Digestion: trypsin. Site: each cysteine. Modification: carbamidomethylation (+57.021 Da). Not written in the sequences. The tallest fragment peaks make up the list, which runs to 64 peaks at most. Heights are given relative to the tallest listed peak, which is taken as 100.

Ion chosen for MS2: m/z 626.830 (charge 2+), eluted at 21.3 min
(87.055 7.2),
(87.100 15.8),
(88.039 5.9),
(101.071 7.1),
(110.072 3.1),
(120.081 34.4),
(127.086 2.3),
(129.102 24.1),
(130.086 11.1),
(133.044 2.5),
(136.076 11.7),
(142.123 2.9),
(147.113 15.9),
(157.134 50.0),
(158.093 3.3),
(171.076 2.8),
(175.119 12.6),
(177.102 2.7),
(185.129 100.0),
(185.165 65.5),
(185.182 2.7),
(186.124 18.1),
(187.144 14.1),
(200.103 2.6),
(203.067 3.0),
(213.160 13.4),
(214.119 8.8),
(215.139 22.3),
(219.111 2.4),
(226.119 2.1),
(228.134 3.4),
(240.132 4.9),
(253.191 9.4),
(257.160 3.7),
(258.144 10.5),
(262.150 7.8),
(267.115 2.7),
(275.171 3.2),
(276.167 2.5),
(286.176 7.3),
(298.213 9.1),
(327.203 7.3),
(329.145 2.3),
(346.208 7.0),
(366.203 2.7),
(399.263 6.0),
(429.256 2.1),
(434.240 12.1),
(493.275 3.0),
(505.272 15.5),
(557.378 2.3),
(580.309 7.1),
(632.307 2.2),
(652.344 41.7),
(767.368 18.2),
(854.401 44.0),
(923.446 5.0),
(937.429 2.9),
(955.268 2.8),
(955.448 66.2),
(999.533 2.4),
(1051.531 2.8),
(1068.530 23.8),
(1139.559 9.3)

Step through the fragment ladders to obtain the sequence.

The uncharged mass of the precursor at m/z 626.830 (2+) is 1251.645 Da.

y series, reading in from the C-terminus, initial value water plus a proton (19.018):
y1 175.119: +156.101 = R
y2 276.167: +101.048 = T
y4 434.240: +158.073 = perhaps A + S, or G + T (order unknown)
y5 505.272: +71.032 = A
y6 652.344: +147.072 = F
y7 767.368: +115.024 = D
y8 854.401: +87.033 = S
y9 955.448: +101.047 = T
y10 1068.530: +113.082 = L/I
y11 1139.559: +71.029 = A
What is left from the last y ion to MH+: 113.09 = L/I

For the b series, read from the N-terminus and start from a proton (1.007):
b2 185.129: +184.122 = perhaps A + L/I (order unknown)
b3 298.213: +113.084 = L/I
b4 399.263: +101.050 = T

Putting the steps together: LALTSDFA(158.073 Da)TR. This is not a full sequence. L is written for L/I.

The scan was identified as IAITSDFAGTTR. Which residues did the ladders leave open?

158.073: GT, 158.069 by calculation
Calculated mass 1251.646 Da; observed 1251.645 Da.

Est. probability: 99%
Fragment ions: 175.119 y1, 276.167 y2, 434.240 y4, 505.272 y5, 652.344 y6, 767.368 y7, 854.401 y8, 955.448 y9, 1068.530 y10, 1139.559 y11, 185.129 b2, 298.213 b3, 399.263 b4, 158.093 y1-NH3, 937.429 y9-H2O, 157.134 a2, 187.144 int. IT-CO, 203.067 int. SD, 215.139 int. IT, 219.111 int. FA, 286.176 int. AIT, 88.039 imm. D, 120.081 imm. F